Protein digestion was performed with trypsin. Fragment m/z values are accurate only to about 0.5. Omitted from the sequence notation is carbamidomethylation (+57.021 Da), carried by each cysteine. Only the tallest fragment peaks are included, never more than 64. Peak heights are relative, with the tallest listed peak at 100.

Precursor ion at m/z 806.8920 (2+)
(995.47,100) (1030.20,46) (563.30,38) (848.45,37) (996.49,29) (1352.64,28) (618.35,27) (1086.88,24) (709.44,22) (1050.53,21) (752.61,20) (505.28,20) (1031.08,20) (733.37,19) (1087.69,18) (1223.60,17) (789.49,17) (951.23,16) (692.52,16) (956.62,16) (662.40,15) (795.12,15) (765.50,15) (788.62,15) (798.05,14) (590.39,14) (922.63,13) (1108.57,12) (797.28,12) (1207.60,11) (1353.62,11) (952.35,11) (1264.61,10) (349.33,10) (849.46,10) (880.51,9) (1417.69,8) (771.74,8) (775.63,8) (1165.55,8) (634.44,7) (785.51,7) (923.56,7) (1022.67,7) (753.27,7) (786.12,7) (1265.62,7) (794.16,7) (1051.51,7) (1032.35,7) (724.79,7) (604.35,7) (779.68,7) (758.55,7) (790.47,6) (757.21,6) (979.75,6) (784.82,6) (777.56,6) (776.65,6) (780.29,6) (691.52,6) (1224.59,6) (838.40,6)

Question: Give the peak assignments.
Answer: y3 +DSK = 349.33 | y5 +DV = 563.30 | y6 +V = 662.40 | y7 +A = 733.37 | y8 +D = 848.45 | y9 +F = 995.47 | y10 +I = 1108.57 | y11 +D = 1223.60 | y12 +E = 1352.64 | b4 = 505.28 | b5 +I = 618.35 | b6 +F = 765.50 | b7 +D = 880.51 | b9 +AV = 1050.53 | b10 +D = 1165.55 | b11 +V = 1264.61 | a5 = 590.39 | precursor-18^2 = 798.05 | y8 M+1 = 849.46 | y9 M+1 = 996.49 | b9 M+1 = 1051.51 | y11 M+1 = 1224.59 | b11 M+1 = 1265.62 | y12 M+1 = 1353.62

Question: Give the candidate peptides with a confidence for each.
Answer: FIEDIFDAVDVDSK (confidence 0.99)

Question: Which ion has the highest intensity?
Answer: m/z 995.47 is assigned as y9, that is, the last 9 residues (FDAVDVDSK), charge 1+.

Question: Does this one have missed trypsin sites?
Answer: Zero.

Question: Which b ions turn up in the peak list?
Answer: b4, b5, b6, b7, b9, b10 and b11.